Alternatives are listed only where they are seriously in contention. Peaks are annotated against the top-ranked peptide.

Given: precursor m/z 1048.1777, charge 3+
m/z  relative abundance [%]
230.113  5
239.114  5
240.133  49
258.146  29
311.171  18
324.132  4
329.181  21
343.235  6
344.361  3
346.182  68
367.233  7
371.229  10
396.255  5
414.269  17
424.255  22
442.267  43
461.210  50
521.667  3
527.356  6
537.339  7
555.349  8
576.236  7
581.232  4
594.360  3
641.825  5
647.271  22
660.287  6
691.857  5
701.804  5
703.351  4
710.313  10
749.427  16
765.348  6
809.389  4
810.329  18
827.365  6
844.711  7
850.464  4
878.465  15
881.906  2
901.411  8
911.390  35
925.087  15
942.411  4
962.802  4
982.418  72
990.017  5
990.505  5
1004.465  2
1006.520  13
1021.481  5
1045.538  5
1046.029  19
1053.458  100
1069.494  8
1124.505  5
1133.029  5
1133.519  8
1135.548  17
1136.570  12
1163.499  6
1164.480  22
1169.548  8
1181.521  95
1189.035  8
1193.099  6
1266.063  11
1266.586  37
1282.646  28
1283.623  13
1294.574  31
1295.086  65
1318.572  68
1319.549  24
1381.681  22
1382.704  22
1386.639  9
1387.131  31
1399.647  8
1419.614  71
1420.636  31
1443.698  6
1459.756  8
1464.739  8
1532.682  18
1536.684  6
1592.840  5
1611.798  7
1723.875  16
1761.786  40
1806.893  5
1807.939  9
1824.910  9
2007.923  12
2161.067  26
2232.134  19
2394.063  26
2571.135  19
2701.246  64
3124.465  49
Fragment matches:
- internal TQ, 230.113
- internal TH, 239.114
- b3-H2O, 240.133
- b3, 258.146
- internal VTQ-H2O, 311.171
- internal VTQ, 329.181
- a4, 343.235
- y3, 346.182
- b4, 371.229
- a5, 414.269
- b5-H2O, 424.255
- b5, 442.267
- y4, 461.210
- a6, 527.356
- b6-H2O, 537.339
- b6, 555.349
- y5, 576.236
- b7-H2O, 594.360
- b12++, 641.825
- y6, 647.271
- y13-NH3++, 701.804
- y13++, 710.313
- b8, 749.427
- y7, 810.329
- b9, 878.465
- y8, 911.390
- y9, 982.418
- y18++, 1004.465
- b10, 1006.520
- b19++, 1045.538
- y10, 1053.458
- y20-NH3++, 1124.505
- y20++, 1133.029
- y11-H2O, 1163.499
- y11-NH3, 1164.480
- y11, 1181.521
- y21-NH3++, 1189.035
- y22++, 1266.063
- b12, 1282.646
- y23++, 1294.574
- y23++ M+1, 1295.086
- y12, 1318.572
- y25++, 1386.639
- y13, 1419.614
- b14-H2O, 1464.739
- y14, 1532.682
- b16, 1723.875
- y16, 1761.786
- b17-NH3, 1807.939
- y18, 2007.923
- b20, 2161.067
- b21, 2232.134
- y21, 2394.063
- y23-NH3, 2571.135
- y24, 2701.246
Sequence: GSLIALGHEQEFVTQITHQAATYADDNGR 99%
Modified residues: none; Elemental formula: C135H208N40O47; Bond coverage: 23 of 28; Residues whose order the peaks leave open: G1-L3, T14-Q15, N27-R29

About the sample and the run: Organism of origin: Sordaria macrospora. The peptides come from proteins digested with trypsin.